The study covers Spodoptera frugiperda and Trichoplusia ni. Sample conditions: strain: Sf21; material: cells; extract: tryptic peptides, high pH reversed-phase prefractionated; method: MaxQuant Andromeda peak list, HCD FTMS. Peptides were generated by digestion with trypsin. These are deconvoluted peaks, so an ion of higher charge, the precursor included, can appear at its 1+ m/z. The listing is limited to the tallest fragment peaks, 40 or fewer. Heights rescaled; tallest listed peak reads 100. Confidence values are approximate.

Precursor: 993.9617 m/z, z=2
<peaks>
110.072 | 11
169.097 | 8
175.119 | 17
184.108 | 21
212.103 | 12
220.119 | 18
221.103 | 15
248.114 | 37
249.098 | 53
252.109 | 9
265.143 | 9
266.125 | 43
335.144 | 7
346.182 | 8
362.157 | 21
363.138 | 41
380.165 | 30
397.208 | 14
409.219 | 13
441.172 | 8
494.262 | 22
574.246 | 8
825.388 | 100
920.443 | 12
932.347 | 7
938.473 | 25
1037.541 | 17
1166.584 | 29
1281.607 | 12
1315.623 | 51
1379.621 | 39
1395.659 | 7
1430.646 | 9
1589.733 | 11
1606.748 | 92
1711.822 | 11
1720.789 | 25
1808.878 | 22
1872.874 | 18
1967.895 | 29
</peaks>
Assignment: NPPALDPSM[Oxidation]QGSSLTEGNR
Assignment confidence: 90%
Alternative assignments: nothing close
Modifications: oxidation on M9
Monoisotopic mass: 1985.9113 Da
Error: -1.2 ppm
Bond coverage: 6 of 18
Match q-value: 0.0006
Source protein: Eukaryotic translation initiation factor 5 (SFRICE_008035, A0A2H1VIU9)
Location: 145-163
Neutral mass: 1985.909 Da
Residues whose order the peaks leave open: P3-D6, P7-Q10, G11-E16, G17-N18
What each peak is: y1 (175.119), y3 (346.182), y9 (920.443), y13 (1379.621), y18 (1872.874), b2 (212.103), y13-CH4SO (1315.623), y14-CH4SO (1430.646), y15-H2O (1589.733), y17-CH4SO (1711.822), y18-CH4SO (1808.878), a2 (184.108)